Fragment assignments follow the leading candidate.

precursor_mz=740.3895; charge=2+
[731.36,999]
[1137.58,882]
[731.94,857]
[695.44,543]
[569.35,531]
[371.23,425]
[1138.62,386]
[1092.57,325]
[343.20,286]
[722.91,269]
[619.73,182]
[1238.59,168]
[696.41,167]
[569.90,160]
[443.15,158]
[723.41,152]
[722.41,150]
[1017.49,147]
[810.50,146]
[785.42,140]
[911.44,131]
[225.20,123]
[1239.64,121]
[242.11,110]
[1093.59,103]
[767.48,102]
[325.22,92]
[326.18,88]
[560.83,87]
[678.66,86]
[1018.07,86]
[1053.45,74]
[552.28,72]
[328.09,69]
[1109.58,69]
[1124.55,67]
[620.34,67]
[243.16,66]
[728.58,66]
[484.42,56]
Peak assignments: precursor-H2O++ 731.36, y10 1137.58, y6 695.44, b5 or y10++ 569.35, y3 371.23, y10 iso1 1138.62, b10-NH3 1092.57, b3 343.20, y11++ 619.73, y11 1238.59, y6 iso1 696.41, y7 810.50, b7 785.42, y8 911.44, b2-NH3 225.20, y11 iso1 1239.64, b2 242.11, b10-NH3 iso1 1093.59, b7-H2O 767.48, b3-H2O 325.22, b5-NH3 552.28, b10 1109.58, y4 484.42
Assignment: QLTPETDPNLPVR, firm, 99%
Modified residues: none
Calculated mass: 1478.7729 Da
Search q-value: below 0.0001
From protein: PNPLA domain-containing protein (AB1Y20_008729, A0AB34ITV5)
Organism: Prymnesium parvum
Observed mass: 1478.764 Da
Residues the ladder does not order: Q1-L2, P4-E5, P8-N9, P11-R13

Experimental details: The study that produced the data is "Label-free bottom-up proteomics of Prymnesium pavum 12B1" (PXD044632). Organism of origin: Prymnesium parvum. Peptides were produced with trypsin as the protease. The measurements used Orbitrap Fusion as the mass spectrometer and CID for fragmentation. The fragment scans are low resolution (about ±0.5 m/z).